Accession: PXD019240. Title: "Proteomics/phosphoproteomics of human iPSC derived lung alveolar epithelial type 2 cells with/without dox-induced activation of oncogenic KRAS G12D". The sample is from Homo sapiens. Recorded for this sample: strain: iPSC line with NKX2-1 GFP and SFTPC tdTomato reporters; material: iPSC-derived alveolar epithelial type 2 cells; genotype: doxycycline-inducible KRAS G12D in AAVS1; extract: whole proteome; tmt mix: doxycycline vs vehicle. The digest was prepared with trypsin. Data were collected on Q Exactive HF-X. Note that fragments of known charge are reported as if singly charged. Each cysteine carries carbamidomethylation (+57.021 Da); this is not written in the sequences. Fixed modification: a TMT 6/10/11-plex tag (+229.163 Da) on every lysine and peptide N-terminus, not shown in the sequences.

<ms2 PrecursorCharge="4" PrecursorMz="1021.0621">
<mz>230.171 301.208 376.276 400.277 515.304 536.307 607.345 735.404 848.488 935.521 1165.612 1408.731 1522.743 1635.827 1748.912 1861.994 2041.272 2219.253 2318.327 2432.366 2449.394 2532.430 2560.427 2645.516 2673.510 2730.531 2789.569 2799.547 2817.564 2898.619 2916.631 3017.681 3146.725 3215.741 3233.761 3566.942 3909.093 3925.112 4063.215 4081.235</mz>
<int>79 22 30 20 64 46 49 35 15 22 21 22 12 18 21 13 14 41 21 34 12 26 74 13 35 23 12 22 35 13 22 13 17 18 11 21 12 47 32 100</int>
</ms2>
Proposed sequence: AVN[+0.9840]EKSCNCLLLKVNQIGSVTESLQACK
Probability: 95%
Mods: deamidation on N3 | Chemical formula: C163[13C]16H306N42[15N]4O54S3 | Backbone bonds with an ion: 22 of 27 | From protein: Alpha-enolase (ENO1, P06733) | Protein positions: 331-358 | Species: Homo sapiens
Annotated peaks: 230.171: cleaved tag, 301.208: b1, 376.276: y1, 400.277: b2, 515.304: b3, 536.307: y2, 607.345: y3, 735.404: y4, 848.488: y5, 935.521: y6, 1165.612: y8, 1408.731: y11, 1522.743: b9, 1635.827: b10, 1748.912: b11, 1861.994: b12, 2219.253: b13, 2318.327: b14, 2432.366: b15, 2532.430: a16, 2560.427: b16, 2645.516: a17, 2673.510: b17, 2730.531: b18, 2789.569: a19, 2799.547: b19-H2O, 2817.564: b19, 2898.619: b20-H2O, 2916.631: b20, 3017.681: b21, 3146.725: b22, 3215.741: b23-H2O, 3233.761: b23, 3566.942: y25, 4081.235: precursor